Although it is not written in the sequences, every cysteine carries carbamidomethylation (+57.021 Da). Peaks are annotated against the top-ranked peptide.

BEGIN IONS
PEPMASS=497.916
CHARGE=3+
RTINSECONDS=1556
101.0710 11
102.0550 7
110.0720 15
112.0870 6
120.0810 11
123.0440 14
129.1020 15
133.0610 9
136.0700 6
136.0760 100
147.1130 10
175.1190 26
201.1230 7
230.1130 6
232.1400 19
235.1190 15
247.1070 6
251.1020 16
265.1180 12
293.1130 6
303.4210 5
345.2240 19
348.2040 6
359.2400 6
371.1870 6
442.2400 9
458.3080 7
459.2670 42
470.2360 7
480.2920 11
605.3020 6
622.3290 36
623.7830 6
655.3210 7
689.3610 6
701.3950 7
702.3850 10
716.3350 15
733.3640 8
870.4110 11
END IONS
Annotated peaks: 175.1190: y1 +R; 232.1400: y2 +G; 345.2240: y3 +L; 459.2670: y4 +N; 622.3290: y5 +Y; 348.2040: b3 +LPH; 655.3210: b6 +YSG; 870.4110: b8 +SQ; 442.2400: y4-NH3; 605.3020: y5-NH3; 733.3640: y6-NH3; 235.1190: internal-PH; 251.1020: internal-YS; 101.0710: immonium Q; 110.0720: immonium H; 112.0870: immonium R-NH3; 136.0760: immonium Y
Best match: LPHYSGSQYNLGR (99%)
Chemical formula: C66H98N20O20 | Backbone bonds with an ion: 7 of 12 | Protein: Peptidoglycan endopeptidase RipA (ripA, O53168) | Protein positions: 398-410 | Order not fixed by the main ion series: L1-H3, Y4-G6, S7-Q8

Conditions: Species in the dataset: Homo sapiens and Mycobacterium tuberculosis H37Rv. The proteins were cleaved with trypsin. Measured on Q Exactive HF-X.